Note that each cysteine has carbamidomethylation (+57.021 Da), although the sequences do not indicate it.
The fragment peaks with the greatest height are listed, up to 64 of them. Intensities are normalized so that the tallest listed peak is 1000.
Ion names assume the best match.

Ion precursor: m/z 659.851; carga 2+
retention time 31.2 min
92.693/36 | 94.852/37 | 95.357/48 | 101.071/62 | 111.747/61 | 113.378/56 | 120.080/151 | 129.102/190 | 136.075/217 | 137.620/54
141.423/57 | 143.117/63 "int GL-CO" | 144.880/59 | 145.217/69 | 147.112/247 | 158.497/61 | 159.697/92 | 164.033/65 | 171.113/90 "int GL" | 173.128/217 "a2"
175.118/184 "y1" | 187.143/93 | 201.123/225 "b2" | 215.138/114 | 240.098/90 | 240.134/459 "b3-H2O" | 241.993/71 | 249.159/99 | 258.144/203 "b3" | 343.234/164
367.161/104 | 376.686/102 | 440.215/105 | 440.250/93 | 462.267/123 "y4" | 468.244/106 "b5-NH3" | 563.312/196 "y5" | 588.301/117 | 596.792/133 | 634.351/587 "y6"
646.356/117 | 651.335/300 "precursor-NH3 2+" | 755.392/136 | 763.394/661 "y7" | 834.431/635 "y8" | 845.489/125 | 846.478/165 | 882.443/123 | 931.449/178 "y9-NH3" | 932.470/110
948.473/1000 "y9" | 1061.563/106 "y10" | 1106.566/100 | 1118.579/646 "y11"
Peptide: VTGLNAEATSSLR
Confidence in the match: secure, 99%
PTMs: none
Molecular formula: C54H95N17O21
Monoisotopic mass: 1317.6888 Da
Intensity explained: 62%
Cleavages seen: 9 of 12
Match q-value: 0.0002
Cleavage: one end was not made by the enzyme
Stretches of unproven order: V1-T2, S10-L12

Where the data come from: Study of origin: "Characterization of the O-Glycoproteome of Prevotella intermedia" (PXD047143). This one is from Prevotella intermedia ATCC 25611 = DSM 20706. The sample was digested using trypsin. These spectra were measured on Orbitrap Fusion Lumos.